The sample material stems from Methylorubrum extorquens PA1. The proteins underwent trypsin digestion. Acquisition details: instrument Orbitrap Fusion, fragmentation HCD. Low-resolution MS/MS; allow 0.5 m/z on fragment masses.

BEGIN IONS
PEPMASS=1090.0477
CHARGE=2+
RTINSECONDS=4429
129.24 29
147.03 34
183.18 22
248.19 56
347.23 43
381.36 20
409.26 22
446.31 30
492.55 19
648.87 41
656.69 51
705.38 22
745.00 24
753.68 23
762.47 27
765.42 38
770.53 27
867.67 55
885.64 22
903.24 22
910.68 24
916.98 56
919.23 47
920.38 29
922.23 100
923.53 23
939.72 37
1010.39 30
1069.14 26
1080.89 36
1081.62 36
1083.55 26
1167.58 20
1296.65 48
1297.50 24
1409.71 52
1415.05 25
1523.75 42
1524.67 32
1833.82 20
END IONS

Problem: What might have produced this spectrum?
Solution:
- AFRDC(+57.02)DGTMLEINPLVVTK	0.99

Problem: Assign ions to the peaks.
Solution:
b(16)^2 916.98
y(2) 248.19
b(15)^2 867.67
b(12) 1409.71
y(6) 656.69
b(11) 1296.65
y(3) or a(3) 347.23
b(13) 1523.75
b(11)^2 648.87
b(6) 765.42
prec-18^2 1080.89
y(1) 147.03
b(13) iso1 1524.67
y(4) 446.31
y(1)-18 129.24
b(13)^2 762.47
y(7) 770.53
y(13) 1415.05
b(11) iso1 1297.50
b(8) 923.53
y(16)^2 903.24
b(12)^2 705.38
b(10) 1167.58

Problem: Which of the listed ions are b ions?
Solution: b6, b8, b10, b11, b12, b13, b15 and b16.

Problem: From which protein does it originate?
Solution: Succinate--CoA ligase [ADP-forming] subunit beta (mtkA, A0A1S1P402), residues 187 to 205.

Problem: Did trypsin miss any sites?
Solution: 1: after R3.